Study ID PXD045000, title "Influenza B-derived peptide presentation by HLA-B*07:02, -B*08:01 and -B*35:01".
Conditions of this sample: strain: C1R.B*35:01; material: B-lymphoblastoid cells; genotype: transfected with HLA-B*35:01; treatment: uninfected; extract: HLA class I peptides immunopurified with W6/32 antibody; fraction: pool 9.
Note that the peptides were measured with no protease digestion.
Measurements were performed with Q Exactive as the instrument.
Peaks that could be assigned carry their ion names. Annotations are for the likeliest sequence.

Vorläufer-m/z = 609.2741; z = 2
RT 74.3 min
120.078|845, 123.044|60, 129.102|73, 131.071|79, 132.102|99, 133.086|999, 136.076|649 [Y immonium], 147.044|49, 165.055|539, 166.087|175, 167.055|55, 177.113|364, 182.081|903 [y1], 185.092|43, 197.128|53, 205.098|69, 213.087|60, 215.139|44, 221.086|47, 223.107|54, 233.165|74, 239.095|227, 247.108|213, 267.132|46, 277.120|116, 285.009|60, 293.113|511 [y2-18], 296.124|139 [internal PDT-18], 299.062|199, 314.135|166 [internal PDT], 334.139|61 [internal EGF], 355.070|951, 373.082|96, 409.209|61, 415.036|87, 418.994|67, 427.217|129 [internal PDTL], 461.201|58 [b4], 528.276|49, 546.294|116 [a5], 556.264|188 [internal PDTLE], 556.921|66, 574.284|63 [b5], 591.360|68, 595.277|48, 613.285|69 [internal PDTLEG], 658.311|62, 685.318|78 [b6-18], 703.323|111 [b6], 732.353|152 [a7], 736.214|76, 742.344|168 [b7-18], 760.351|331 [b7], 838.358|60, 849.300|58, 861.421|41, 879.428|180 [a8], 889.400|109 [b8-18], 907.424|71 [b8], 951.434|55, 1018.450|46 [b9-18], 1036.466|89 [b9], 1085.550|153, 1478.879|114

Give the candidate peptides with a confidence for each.
FPDTLEGFEY
Estimated probability: 0.99

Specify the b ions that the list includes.
b4, b5, b6, b7, b8 and b9.

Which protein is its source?
Cotranscriptional regulator ARB2A (ARB2A, Q8WUF8), residues 56 to 65.

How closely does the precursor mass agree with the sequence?
Computed m/z 609.2717, giving +4.0 ppm error.

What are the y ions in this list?
y1.